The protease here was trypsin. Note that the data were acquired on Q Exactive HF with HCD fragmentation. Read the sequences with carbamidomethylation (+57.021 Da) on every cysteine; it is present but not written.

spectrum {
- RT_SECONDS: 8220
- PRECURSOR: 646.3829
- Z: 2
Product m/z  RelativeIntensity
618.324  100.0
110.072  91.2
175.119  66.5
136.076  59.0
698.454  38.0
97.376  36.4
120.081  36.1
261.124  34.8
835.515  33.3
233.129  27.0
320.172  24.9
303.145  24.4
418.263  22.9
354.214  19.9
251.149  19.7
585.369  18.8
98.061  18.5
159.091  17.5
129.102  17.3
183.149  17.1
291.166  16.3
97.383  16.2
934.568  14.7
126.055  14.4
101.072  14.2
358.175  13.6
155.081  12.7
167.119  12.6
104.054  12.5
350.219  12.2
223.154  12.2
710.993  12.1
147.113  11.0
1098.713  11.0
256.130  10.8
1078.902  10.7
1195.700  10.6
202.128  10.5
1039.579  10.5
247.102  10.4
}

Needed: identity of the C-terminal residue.
Arginine, written R.

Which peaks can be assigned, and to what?
110.072 immonium H, 175.119 y1, 136.076 immonium Y, 698.454 y6, 261.124 int. PY, 835.515 y7, 233.129 int. PY-CO, 418.263 y7²⁺, 354.214 y3-NH3, 251.149 int. HL, 585.369 y5, 934.568 y8, 358.175 b3, 167.119 a2, 350.219 int. VHL, 223.154 int. HL-CO

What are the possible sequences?
PPYVHLLTPVR
Confidence: near certain

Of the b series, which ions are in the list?
b3.

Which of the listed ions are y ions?
y1, y5, y6, y7 and y8.